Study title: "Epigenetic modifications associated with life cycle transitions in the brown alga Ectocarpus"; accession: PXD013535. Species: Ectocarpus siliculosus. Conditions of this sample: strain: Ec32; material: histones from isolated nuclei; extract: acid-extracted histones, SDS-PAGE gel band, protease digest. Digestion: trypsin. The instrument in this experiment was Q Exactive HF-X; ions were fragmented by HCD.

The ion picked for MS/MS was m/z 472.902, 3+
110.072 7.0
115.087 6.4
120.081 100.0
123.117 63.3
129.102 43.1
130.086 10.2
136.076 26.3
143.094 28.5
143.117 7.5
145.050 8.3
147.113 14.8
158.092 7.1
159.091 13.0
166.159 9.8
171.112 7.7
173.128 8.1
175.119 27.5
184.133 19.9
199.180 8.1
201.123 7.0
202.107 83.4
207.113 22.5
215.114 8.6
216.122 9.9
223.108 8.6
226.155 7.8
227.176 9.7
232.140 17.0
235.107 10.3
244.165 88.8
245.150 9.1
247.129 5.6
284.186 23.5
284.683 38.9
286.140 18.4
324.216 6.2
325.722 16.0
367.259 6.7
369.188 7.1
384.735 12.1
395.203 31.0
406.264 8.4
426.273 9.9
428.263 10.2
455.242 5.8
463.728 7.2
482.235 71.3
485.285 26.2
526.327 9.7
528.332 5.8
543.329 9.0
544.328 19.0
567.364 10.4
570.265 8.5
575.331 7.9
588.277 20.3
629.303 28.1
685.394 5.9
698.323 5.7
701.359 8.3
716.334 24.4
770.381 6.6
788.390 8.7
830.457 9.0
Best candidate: KGPW(diox)SLSFSYGR (prob. 85%)
PTMs: dioxidation on W4; Monoisotopic mass: 1415.6834 Da; Matched intensity: 35%; Bonds covered: 7 of 11; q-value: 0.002; Protein match: Fructose-bisphosphate aldolase (FBA1, D7FNZ9); Location: 328-339; Measured neutral mass: 1415.684 Da; Order not shown by the fragments: K1-S5
Ion assignments:
175.119: y1
232.140: y2
395.203: y3
482.235: y4
629.303: y5
716.334: y6
588.277: b5
701.359: b6
788.390: b7
158.092: y1-NH3
215.114: y2-NH3
698.323: y6-H2O
570.265: b5-H2O
770.381: b7-H2O
120.081: F immonium
136.076: Y immonium
159.091: W immonium